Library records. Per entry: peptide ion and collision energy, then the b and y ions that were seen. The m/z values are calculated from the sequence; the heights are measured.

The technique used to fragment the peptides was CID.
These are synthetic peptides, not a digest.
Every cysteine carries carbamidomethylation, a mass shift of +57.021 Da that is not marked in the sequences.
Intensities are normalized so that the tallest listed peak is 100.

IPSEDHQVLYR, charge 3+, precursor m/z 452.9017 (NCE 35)
BEGIN PEAKS
175.119 [28] "y1"
211.144 [84] "b2"
226.137 [4] "y3 2+"
275.671 [1] "y4 2+"
298.176 [6] "b3"
338.182 [40] "y2"
340.156 [61] "b6 2+"
404.185 [86] "b7 2+"
408.230 [56] "y6 2+"
427.219 [18] "b4"
451.266 [1] "y3"
465.743 [62] "y7 2+"
510.261 [8] "b9 2+"
530.265 [30] "y8 2+"
542.246 [20] "b5"
550.335 [100] "y4"
678.393 [32] "y5"
679.305 [68] "b6"
807.363 [4] "b7"
815.452 [17] "y6"
906.432 [5] "b8"
930.479 [5] "y7"
1019.516 [1] "b9"
1059.522 [2] "y8"
1146.554 [1] "y9"
END PEAKS

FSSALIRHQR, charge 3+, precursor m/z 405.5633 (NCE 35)
BEGIN PEAKS
152.092 [1] "y2 2+"
175.119 [1] "y1"
220.622 [1] "y3 2+"
235.108 [11] "b2"
298.672 [1] "y4 2+"
303.178 [2] "y2"
355.214 [5] "y5 2+"
388.227 [6] "b7 2+"
411.756 [6] "y6 2+"
440.236 [1] "y3"
447.275 [8] "y7 2+"
456.756 [1] "b8 2+"
490.791 [100] "y8 2+"
506.261 [1] "b5"
520.785 [1] "b9 2+"
534.307 [35] "y9 2+"
596.338 [1] "y4"
619.345 [1] "b6"
775.446 [1] "b7"
893.543 [1] "y7"
END PEAKS

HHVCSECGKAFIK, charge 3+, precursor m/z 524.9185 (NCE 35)
BEGIN PEAKS
147.113 [1] "y1"
204.136 [4] "y3 2+"
239.655 [1] "y4 2+"
260.197 [6] "y2"
267.616 [3] "b4 2+"
275.125 [27] "b2"
311.132 [3] "b5 2+"
332.213 [3] "y6 2+"
374.194 [7] "b3"
375.653 [9] "b6 2+"
407.265 [3] "y3"
412.228 [32] "y7 2+"
455.668 [5] "b7 2+"
476.750 [8] "y8 2+"
478.302 [12] "y4"
484.179 [10] "b8 2+"
534.224 [6] "b4"
548.227 [5] "b9 2+"
583.745 [3] "b10 2+"
600.281 [23] "y10 2+"
606.397 [41] "y5"
621.256 [9] "b5"
649.815 [100] "y11 2+"
657.279 [24] "b11 2+"
663.419 [17] "y6"
713.821 [45] "b12 2+"
718.345 [65] "y12 2+"
750.299 [17] "b6"
823.449 [25] "y7"
910.329 [6] "b7"
952.492 [3] "y8"
967.351 [3] "b8"
1039.524 [5] "y9"
1095.446 [1] "b9"
1166.483 [1] "b10"
1199.555 [1] "y10"
1313.551 [1] "b11"
END PEAKS